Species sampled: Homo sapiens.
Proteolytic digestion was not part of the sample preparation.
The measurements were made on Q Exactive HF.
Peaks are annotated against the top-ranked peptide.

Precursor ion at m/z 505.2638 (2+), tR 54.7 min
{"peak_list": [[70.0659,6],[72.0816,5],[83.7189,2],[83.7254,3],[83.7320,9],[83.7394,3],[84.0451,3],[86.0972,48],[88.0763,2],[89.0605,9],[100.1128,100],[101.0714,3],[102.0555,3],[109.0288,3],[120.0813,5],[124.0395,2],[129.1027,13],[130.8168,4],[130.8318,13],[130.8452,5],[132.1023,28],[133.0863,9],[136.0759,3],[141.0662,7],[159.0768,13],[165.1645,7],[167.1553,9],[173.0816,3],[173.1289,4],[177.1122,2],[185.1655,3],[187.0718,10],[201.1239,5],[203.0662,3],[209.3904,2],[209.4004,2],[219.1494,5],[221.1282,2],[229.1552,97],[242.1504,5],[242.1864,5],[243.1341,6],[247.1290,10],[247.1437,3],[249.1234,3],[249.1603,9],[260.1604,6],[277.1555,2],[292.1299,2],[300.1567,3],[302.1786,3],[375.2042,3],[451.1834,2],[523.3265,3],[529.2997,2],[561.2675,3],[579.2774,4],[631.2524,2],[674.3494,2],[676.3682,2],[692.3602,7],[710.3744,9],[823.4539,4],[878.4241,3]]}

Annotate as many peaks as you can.
86.0972 L/I immonium | 132.1023 y1 | 159.0768 a2 | 187.0718 b2 | 247.1290 y2 | 710.3744 y6 | 692.3602 y6-H2O | 120.0813 F immonium | 823.4539 y7 | 878.4241 b8 | 84.0451 E-H2O immonium | 102.0555 E immonium | 300.1567 b3 | 529.2997 b5 | 676.3682 b6 | 451.1834 int TFSD

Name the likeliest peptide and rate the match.
GEIKTFSDL (99%)

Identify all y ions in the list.
y1, y2, y6 and y7.